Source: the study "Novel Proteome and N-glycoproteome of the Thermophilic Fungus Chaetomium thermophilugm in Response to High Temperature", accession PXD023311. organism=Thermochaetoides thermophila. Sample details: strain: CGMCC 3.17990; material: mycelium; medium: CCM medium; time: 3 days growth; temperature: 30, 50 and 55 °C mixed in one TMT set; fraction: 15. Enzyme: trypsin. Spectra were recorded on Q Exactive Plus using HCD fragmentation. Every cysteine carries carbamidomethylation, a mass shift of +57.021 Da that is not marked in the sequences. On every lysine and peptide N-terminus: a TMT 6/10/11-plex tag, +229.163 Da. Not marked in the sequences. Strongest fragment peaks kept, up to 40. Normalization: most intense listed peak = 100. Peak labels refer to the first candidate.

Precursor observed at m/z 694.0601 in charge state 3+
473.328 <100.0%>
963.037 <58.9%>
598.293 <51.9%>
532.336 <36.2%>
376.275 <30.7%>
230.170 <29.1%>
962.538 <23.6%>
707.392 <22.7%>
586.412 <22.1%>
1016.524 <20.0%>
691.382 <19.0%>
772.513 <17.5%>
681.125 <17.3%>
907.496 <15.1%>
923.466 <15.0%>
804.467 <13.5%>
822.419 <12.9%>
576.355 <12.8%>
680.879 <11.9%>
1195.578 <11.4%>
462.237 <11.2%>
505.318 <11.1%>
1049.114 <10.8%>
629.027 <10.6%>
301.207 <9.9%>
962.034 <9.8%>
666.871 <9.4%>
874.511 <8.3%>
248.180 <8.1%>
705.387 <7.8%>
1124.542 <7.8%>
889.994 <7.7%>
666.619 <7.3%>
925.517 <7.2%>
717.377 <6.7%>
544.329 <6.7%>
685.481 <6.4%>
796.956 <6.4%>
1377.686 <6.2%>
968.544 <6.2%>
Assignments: 376.275 [y1], 473.328 [y2], 586.412 [y3], 685.481 [y4], 772.513 [y5], 544.329 [b4], 707.392 [b5], 822.419 [b6], 923.466 [b7], 1124.542 [b9], 1195.578 [b10], 1377.686 [b12-H2O], 230.170 [intact tag]
Likeliest peptide: GLSGYN(deam)TSNALSVLPK
Certainty: 0.99
Alternatives: -
Modified residues: deamidation on N6 | Precursor error: -1.6 ppm | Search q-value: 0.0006 | Species: Chaetomium thermophilum | Order not shown by the fragments: G1-G4, S8-N9